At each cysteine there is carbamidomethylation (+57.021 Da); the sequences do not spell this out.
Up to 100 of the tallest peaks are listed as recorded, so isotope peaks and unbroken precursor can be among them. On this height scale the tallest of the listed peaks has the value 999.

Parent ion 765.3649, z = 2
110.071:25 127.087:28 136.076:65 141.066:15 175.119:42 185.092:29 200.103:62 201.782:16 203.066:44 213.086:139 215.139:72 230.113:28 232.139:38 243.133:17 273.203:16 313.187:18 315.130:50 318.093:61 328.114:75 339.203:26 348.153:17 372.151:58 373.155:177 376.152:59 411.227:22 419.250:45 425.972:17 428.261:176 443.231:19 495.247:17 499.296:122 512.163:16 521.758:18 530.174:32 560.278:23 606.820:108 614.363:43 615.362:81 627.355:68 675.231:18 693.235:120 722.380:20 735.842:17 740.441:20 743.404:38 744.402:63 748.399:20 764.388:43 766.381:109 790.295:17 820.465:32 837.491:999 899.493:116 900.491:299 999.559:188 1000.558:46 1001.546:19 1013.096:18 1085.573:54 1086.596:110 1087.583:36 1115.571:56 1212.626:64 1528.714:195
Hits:
1) SDDPDYPLQAPVGR | very strong
Mods: none | Calculated mass: 1528.7158 Da | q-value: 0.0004
Matched peaks:
136.076  imm. Y
175.119  y1
185.092  internal DP-CO
200.103  internal QA
203.066  b2
213.086  internal DP
232.139  y2
313.187  internal LQA
318.093  b3
328.114  internal DDP
339.203  internal PLQ
376.152  internal PDY
419.250  y8²⁺
428.261  y4
499.296  y5
512.163  b5-H2O
530.174  b5
606.820  y11²⁺
627.355  y6
675.231  b6-H2O
693.235  b6
740.441  y7
790.295  b7
820.465  y8-NH3
837.491  y8
1115.571  y10
1212.626  y11

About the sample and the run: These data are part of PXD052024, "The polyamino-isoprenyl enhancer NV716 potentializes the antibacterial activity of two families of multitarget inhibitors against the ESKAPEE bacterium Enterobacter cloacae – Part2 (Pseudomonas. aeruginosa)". Species: Pseudomonas aeruginosa BWHPSA046. Experimental condition: strain: PAO1; material: total cell lysate; extract: streptavidin enrichment of desthiobiotin-clicked proteins. Proteins were digested with trypsin. MS instrument: Q Exactive Plus. Where isotope peaks gave a fragment's charge, it was converted to its singly charged m/z.